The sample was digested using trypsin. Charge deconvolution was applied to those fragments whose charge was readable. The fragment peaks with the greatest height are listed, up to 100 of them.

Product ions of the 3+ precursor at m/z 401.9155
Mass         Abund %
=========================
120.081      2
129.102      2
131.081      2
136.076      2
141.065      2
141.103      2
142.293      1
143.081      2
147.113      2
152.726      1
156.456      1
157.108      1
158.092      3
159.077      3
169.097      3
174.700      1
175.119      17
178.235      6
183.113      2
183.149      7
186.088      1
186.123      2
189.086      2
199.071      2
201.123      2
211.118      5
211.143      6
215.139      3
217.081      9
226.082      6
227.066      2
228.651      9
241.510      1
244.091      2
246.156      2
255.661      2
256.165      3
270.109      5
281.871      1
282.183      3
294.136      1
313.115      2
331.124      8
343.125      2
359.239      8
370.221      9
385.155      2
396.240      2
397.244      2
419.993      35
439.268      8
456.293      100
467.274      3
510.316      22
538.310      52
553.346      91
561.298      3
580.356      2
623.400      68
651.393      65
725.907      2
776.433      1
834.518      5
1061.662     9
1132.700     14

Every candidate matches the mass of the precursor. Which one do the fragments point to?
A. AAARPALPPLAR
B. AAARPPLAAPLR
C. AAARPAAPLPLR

Final answer: A, AAARPALPPLAR.

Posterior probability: 99%
Fragment matches:
141.103,internal-PA-CO
143.081,b2
157.108,y1-H2O
158.092,y1-NH3
169.097,internal-PA
175.119,y1
183.149,internal-LP-CO
186.123,a3
211.143,internal-LP
228.651,y4 2+
246.156,y2
282.183,internal-PAL
359.239,y3
370.221,b4
396.240,p-NH3 3+
439.268,y4-NH3
456.293,y4
467.274,b5
510.316,a6
538.310,b6
553.346,y5
623.400,a7
651.393,b7
834.518,y8
1061.662,y10
1132.700,y11